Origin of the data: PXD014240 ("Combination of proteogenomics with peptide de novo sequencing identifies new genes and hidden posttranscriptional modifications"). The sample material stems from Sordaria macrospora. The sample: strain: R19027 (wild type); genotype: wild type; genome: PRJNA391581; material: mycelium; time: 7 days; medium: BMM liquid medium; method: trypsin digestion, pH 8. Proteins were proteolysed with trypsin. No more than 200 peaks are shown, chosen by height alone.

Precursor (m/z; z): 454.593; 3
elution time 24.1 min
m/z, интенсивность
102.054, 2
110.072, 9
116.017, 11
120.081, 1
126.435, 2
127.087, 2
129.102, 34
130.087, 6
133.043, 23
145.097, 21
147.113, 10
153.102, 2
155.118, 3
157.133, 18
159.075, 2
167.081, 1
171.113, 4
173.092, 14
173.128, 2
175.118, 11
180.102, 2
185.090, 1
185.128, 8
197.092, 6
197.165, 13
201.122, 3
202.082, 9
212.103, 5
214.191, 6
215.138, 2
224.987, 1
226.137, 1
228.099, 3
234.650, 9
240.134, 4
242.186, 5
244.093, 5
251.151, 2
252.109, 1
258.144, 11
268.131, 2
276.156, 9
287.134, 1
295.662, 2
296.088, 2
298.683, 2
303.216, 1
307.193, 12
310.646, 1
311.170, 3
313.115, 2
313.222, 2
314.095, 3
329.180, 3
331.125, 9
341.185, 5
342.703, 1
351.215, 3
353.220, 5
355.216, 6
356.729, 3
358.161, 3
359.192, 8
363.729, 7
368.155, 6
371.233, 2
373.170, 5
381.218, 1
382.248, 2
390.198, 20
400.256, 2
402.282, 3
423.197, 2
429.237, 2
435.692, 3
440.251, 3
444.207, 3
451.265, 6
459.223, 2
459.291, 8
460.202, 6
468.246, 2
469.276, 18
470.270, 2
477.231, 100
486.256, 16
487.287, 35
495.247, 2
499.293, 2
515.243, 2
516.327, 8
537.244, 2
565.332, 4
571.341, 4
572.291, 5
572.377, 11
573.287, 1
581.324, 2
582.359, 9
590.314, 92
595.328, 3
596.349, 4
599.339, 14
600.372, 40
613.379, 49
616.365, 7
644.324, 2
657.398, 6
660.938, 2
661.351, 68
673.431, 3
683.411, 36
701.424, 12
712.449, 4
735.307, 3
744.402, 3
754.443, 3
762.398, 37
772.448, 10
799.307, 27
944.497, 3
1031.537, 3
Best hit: KIASSLTALSNEK
P(correct): 99%
Elemental formula: C58H104N16O21; Calculated monoisotopic mass: 1360.7562 Da; Bonds covered: 11 of 12; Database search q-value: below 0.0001; Taxon: Sordaria macrospora
Annotated peaks: y1 147.113; y2 276.156; y3 390.198; y4 477.231; y5 590.314; y5++ 295.662; y6 661.351; y7 762.398; b2 242.186; b3 313.222; b4 400.256; b5 487.287; b6 600.372; b7 701.424; b7++ 351.215; y1-H2O 129.102; y1-NH3 130.087; y2-H2O 258.144; y3-NH3 373.170; y4-H2O 459.223; y4-NH3 460.202; y5-NH3 573.287; y6-NH3 644.324; y8-H2O++ 429.237; y9-H2O 944.497; y10-H2O 1031.537; b4-H2O 382.248; b5-H2O 469.276; b6-H2O 582.359; b7-H2O 683.411; b7-NH3++ 342.703; b8-H2O 754.443; a2 214.191; a5 459.291; a6 572.377; TA-CO internal 145.097; IA-CO internal 157.133; AS internal 159.075; TA internal 173.092; SL-CO internal 173.128; IA internal 185.128; SL internal 201.122; SN internal 202.082; LT internal 215.138; NE internal 244.093; SNE-H2O internal 313.115; SNE internal 331.125; IASS internal 359.192; LSNE internal 444.207; immonium E 102.054